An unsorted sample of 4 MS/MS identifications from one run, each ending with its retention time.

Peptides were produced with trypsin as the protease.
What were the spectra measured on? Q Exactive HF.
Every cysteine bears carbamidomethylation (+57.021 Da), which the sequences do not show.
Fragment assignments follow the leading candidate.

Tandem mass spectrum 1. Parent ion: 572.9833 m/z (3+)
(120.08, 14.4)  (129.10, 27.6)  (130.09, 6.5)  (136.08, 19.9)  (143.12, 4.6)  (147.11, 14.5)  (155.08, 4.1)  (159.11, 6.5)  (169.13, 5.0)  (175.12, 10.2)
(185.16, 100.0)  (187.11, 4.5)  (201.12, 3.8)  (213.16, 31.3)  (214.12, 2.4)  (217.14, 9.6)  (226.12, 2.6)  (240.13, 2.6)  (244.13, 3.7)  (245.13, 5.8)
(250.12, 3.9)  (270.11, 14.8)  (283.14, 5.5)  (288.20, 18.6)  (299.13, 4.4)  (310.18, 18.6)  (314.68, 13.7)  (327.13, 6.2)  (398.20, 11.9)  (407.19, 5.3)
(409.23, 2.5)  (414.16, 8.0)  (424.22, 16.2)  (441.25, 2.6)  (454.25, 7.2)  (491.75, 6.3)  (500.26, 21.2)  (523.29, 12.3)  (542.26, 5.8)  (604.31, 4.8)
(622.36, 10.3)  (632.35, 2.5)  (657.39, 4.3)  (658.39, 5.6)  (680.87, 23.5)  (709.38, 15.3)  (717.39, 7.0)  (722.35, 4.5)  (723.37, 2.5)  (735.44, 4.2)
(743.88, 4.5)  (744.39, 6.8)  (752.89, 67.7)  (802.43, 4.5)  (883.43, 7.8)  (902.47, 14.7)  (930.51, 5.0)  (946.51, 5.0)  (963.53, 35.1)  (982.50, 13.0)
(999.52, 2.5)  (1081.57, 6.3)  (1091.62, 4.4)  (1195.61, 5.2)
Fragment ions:
* 147.11 = y1
* 310.18 = y2
* 424.22 = y3
* 523.29 = y4
* 622.36 = y5
* 735.44 = y6
* 963.53 = y8
* 1091.62 = y9
* 680.87 = y12^2+
* 709.38 = y13^2+
* 752.89 = y14^2+
* 213.16 = b2
* 982.50 = b10
* 491.75 = b10^2+
* 129.10 = y1-H2O
* 130.09 = y1-NH3
* 407.19 = y3-NH3
* 946.51 = y8-NH3
* 744.39 = y14-NH3^2+
* 185.16 = a2
* 155.08 = int(GP)
* 201.12 = int(IS)
* 214.12 = int(VN)
* 217.14 = int(MI-CO)
* 244.13 = int(DK)
* 245.13 = int(MI)
* 270.11 = int(PGD)
* 299.13 = int(SGPG)
* 327.13 = int(GPGD)
* 398.20 = int(PGDK)
* 441.25 = int(PMIV)
* 136.08 = immonium Y
Matches: {"VISGPGDKPMIVVNYK": "99%"}
Likely also present: FPGQLNSDLR (2+), giving y1 175.12, y2 288.20, y5 604.31, y6 717.39, y8 902.47, y9 999.52
Recorded at 39.1 min

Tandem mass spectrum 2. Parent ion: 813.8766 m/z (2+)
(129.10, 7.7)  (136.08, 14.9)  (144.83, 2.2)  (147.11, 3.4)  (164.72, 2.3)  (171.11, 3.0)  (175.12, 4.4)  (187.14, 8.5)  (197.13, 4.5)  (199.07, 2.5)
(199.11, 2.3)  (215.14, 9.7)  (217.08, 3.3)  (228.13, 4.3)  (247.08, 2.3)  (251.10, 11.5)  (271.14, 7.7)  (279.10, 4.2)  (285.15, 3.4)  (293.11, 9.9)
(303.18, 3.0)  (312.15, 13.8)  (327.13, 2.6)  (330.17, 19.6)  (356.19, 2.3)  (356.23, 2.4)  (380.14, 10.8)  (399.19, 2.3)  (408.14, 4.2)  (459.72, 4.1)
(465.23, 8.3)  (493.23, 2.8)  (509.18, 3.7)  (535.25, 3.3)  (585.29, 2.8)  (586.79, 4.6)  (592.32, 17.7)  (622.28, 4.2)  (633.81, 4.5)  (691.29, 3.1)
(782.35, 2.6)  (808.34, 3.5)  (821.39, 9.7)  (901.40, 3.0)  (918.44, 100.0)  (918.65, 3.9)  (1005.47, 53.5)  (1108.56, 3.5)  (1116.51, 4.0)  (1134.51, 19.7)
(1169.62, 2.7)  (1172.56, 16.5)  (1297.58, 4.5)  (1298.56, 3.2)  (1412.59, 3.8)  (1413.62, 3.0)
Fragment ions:
* 175.12 = y1
* 303.18 = y2
* 592.32 = y5
* 821.39 = y8
* 918.44 = y9
* 459.72 = y9^2+
* 1005.47 = y10
* 1134.51 = y11
* 1297.58 = y12
* 1412.59 = y13
* 215.14 = b2
* 330.17 = b3
* 493.23 = b4
* 901.40 = y9-NH3
* 1116.51 = y11-H2O
* 197.13 = b2-H2O
* 312.15 = b3-H2O
* 691.29 = b6-H2O
* 187.14 = a2
* 465.23 = a4
* 199.07 = int(TD-H2O)
* 217.08 = int(TD)
* 251.10 = int(DY-CO)
* 279.10 = int(DY)
* 293.11 = int(YE)
* 327.13 = int(PGGD)
* 380.14 = int(TDY)
* 408.14 = int(DYE)
* 509.18 = int(TDYE)
* 136.08 = immonium Y
Matches: {"LTDYESPGGDAAFQR": "99%"}
Recorded at 35.8 min

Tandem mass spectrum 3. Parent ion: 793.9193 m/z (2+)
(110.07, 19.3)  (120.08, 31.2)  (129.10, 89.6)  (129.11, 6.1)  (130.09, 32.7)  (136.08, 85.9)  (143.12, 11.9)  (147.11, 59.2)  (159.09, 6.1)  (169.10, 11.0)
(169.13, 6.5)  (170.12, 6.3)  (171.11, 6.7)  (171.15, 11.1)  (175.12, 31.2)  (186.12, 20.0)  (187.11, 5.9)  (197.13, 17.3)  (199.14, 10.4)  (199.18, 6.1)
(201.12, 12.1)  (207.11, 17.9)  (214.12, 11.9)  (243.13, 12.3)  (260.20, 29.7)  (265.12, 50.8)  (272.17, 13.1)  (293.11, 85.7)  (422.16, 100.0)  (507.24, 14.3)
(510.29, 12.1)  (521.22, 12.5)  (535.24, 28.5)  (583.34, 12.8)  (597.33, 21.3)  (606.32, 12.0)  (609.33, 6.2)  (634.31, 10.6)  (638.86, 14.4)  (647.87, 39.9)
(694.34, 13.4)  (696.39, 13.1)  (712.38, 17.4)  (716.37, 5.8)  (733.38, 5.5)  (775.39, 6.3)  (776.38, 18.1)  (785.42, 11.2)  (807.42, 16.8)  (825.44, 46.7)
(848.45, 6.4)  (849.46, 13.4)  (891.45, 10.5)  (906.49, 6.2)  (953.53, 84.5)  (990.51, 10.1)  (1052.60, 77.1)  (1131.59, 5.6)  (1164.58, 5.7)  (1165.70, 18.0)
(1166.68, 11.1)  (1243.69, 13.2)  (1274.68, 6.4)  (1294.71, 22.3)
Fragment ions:
* 147.11 = y1
* 260.20 = y2
* 510.29 = y4
* 597.33 = y5
* 696.39 = y6
* 825.44 = y7
* 953.53 = y8
* 1052.60 = y9
* 1165.70 = y10
* 583.34 = y10^2+
* 1294.71 = y11
* 647.87 = y11^2+
* 712.38 = y12^2+
* 293.11 = b2
* 422.16 = b3
* 535.24 = b4
* 634.31 = b5
* 891.45 = b7
* 990.51 = b8
* 1164.58 = b10
* 129.10 = y1-H2O
* 130.09 = y1-NH3
* 807.42 = y7-H2O
* 638.86 = y11-H2O^2+
* 265.12 = a2
* 507.24 = a4
* 606.32 = a5
* 785.42 = precursor-NH3^2+
* 169.10 = int(VS-H2O)
* 187.11 = int(VS)
* 243.13 = int(EI)
* 136.08 = immonium Y
Matches: {"YEEIVKEVSSYLK": "99%"}
Recorded at 53.4 min

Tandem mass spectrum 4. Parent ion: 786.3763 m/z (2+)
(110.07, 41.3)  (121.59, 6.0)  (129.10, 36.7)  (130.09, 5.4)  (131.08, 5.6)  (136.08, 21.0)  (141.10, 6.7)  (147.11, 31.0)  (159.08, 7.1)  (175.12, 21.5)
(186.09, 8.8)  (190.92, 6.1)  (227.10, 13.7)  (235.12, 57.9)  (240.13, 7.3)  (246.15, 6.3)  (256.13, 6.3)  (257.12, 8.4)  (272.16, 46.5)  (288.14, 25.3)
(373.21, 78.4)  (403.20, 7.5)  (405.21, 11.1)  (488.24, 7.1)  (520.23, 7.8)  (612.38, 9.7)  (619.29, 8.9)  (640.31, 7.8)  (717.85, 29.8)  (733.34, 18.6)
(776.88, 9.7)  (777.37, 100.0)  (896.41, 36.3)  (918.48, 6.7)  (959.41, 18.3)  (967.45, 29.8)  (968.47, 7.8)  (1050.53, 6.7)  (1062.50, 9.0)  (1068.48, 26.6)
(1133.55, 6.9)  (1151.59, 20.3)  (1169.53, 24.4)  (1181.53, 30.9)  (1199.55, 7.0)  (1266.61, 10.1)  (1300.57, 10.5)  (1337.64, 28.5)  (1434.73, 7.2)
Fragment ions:
* 147.11 = y1
* 405.21 = y4
* 520.23 = y5
* 619.29 = y6
* 733.34 = y7
* 896.41 = y8
* 967.45 = y9
* 1068.48 = y10
* 1169.53 = y11
* 1300.57 = y12
* 159.08 = b2
* 272.16 = b3
* 403.20 = b4
* 129.10 = y1-H2O
* 130.09 = y1-NH3
* 131.08 = a2
* 777.37 = precursor-H2O^2+
* 136.08 = immonium Y
Matches: {"SALMTTAYNVDNSGK": "90%"}
Recorded at 35.5 min